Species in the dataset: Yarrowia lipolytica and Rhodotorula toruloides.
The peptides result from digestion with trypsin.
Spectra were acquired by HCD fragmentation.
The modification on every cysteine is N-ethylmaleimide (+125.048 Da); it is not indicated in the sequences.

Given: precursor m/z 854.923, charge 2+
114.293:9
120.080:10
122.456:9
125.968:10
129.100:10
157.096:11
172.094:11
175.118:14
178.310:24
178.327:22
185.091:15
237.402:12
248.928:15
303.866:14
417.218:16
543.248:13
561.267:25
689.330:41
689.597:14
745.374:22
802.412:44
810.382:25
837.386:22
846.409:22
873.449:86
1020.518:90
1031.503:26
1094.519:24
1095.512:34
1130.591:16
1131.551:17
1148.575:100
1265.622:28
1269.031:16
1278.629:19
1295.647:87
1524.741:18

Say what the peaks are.
- 120.080: Imm-F
- 157.096: a2
- 175.118: y1
- 185.091: b2
- 417.218: y4
- 543.248: b5-18
- 561.267: b5
- 689.330: b6
- 802.412: y8
- 846.409: precursor-17^2
- 873.449: y9
- 1020.518: b9
- 1131.551: y11-17
- 1148.575: y11
- 1278.629: y12-17
- 1295.647: y12
- 1524.741: y14

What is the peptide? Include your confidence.
1. SPTQFQFALNSAGANR, 99%